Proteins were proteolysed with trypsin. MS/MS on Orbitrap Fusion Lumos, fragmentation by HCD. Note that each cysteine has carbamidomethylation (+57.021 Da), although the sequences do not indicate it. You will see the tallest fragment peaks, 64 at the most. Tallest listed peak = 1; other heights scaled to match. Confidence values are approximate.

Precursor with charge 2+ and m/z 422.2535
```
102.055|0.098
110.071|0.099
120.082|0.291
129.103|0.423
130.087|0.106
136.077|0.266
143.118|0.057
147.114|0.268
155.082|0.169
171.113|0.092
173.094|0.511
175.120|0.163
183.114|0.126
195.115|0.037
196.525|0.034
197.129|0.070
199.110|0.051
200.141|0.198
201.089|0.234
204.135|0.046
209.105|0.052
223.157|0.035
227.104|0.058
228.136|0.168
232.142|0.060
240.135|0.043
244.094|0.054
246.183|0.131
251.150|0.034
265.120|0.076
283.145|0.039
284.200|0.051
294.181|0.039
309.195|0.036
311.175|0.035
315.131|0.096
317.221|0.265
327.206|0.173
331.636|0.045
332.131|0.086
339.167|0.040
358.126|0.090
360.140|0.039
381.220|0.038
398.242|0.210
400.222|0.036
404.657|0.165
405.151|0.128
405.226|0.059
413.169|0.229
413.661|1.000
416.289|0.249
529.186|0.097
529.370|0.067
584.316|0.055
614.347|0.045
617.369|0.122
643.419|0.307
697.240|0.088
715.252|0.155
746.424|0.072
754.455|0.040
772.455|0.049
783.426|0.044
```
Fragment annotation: [(147.114, "y1 +K"), (246.183, "y2 +V"), (317.221, "y3 +A"), (416.289, "y4 +V"), (529.370, "y5 +I"), (643.419, "y6 +N"), (772.455, "y7 +E"), (201.089, "b2 +AE"), (315.131, "b3 +N"), (129.103, "y1-H2O"), (130.087, "y1-NH3"), (754.455, "y7-H2O"), (173.094, "a2"), (284.200, "internal-IVA"), (327.206, "internal-NIV"), (398.242, "internal-NIVA"), (102.055, "imm(E)")]
Best candidate: AENIVAVK [99%]
PTMs: none
Calculated mass: 842.4862 Da
Error: +7.4 ppm